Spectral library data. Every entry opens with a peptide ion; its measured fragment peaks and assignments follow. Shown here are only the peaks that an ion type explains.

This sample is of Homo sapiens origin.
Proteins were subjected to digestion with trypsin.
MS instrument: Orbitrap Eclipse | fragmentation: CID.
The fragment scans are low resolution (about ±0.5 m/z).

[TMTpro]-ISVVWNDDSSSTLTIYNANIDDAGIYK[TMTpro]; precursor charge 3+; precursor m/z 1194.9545
451.33 25 y1
614.41 96 y2
615.39 23 y2 iso1
703.49 35 b4
704.58 14 b4 iso1
727.51 16 y3
784.50 61 y4
785.57 20 y4 iso1
831.13 26 y12^2
846.14 33 b13-H2O^2
855.58 22 y5
887.75 16 y13^2
889.61 20 b5
905.57 21 b14^2
937.83 15 y14^2
953.30 97 b15-H2O^2
1003.60 17 b6
1043.76 19 b16^2
1085.63 69 y7
1086.71 29 y7 iso1
1118.67 18 b7
1136.27 82 b18^2
1249.89 100 b20^2
1312.68 36 y9
1313.76 20 y9 iso1
1383.80 18 y10
1407.59 15 b10
1428.96 23 b24^2
1485.50 50 b25^2
1497.78 31 y11
1498.86 16 y11 iso1
1566.91 24 b26^2
1660.89 51 y12
1661.96 37 y12 iso1
1708.85 38 b13
1709.88 27 b13 iso1
1809.97 18 b14
1923.01 49 b15
1923.99 32 b15 iso1
Match confidence: very high